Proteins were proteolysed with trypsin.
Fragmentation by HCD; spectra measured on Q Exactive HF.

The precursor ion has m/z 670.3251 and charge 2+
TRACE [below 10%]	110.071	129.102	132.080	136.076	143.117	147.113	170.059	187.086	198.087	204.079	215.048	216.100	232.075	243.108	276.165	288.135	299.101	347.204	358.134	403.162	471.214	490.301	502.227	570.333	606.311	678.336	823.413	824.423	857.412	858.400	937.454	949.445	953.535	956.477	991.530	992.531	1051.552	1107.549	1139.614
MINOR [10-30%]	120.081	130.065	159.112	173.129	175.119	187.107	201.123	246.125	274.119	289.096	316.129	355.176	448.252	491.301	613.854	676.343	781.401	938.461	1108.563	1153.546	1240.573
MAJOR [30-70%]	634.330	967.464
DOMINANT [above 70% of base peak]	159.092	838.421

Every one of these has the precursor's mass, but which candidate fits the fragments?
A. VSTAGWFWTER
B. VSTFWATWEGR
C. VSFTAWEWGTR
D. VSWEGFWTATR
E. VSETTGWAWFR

Option D: VSWEGFWTATR.

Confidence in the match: near certain
Explained peaks:
175.12	y1
276.17	y2
347.20	y3
448.25	y4
634.33	y5
781.40	y6
838.42	y7
967.46	y8
1153.55	y9
1240.57	y10
187.11	b2
502.23	b4
949.45	y8-H2O
355.18	b3-H2O
159.11	a2
246.13	internal-SW-CO
274.12	internal-SW
288.14	internal-WT
316.13	internal-WE
403.16	internal-SWE
120.08	imm F
159.09	imm W